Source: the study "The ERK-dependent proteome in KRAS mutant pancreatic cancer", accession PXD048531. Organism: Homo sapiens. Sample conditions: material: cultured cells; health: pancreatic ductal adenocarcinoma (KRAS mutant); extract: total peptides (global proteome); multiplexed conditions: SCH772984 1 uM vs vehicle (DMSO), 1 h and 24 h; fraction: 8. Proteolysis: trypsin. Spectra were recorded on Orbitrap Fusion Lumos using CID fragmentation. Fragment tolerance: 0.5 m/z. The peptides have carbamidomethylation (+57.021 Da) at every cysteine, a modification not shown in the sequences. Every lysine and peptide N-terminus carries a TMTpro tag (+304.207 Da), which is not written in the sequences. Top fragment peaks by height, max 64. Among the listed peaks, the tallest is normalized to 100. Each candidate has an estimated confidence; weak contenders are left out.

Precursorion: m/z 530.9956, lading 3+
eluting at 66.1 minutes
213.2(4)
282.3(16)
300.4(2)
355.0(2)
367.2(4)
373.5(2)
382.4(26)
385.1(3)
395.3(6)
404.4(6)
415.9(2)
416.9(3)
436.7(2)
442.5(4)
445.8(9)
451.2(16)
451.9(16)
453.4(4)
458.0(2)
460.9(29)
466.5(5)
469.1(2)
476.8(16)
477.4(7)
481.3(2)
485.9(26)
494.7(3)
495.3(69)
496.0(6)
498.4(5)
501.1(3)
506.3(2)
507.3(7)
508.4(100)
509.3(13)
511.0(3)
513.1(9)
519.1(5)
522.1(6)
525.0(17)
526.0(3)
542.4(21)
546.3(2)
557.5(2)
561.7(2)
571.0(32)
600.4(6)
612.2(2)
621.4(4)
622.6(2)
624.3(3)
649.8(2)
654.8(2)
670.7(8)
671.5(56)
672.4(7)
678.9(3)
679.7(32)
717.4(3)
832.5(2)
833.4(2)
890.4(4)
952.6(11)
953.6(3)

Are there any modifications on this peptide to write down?
No.

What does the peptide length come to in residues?
It has 10 residues.

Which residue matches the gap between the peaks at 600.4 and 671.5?
Peak-to-peak difference 71.1; matches alanine (A), residue mass 71.0.

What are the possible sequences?
VPVAPDSIGK [99%]

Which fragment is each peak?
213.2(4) unknown
282.3(16) unknown
300.4(2) unknown
355.0(2) unknown
367.2(4) unknown
373.5(2) unknown
382.4(26) unknown
385.1(3) unknown
395.3(6) unknown
404.4(6) b1+
415.9(2) unknown
416.9(3) unknown
436.7(2) unknown
442.5(4) b6++
445.8(9) unknown
451.2(16) y1+
451.9(16) y6-H2O++
453.4(4) unknown
458.0(2) unknown
460.9(29) y6++
466.5(5) unknown
469.1(2) unknown
476.8(16) b7-H2O++
477.4(7) unknown
481.3(2) unknown
485.9(26) b7++
494.7(3) unknown
495.3(69) unknown
496.0(6) unknown
498.4(5) unknown
501.1(3) unknown
506.3(2) unknown
507.3(7) unknown
508.4(100) y2+
509.3(13) y2+ isotope
511.0(3) unknown
513.1(9) unknown
519.1(5) unknown
522.1(6) unknown
525.0(17) precursor-H2O+++
526.0(3) unknown
542.4(21) b8++
546.3(2) unknown
557.5(2) unknown
561.7(2) unknown
571.0(32) b9++
600.4(6) b3+
612.2(2) unknown
621.4(4) y3+
622.6(2) unknown
624.3(3) unknown
649.8(2) unknown
654.8(2) unknown
670.7(8) unknown
671.5(56) b4+
672.4(7) b4+ isotope
678.9(3) unknown
679.7(32) unknown
717.4(3) unknown
832.5(2) unknown
833.4(2) unknown
890.4(4) unknown
952.6(11) b7-H2O+
953.6(3) b7-H2O+ isotope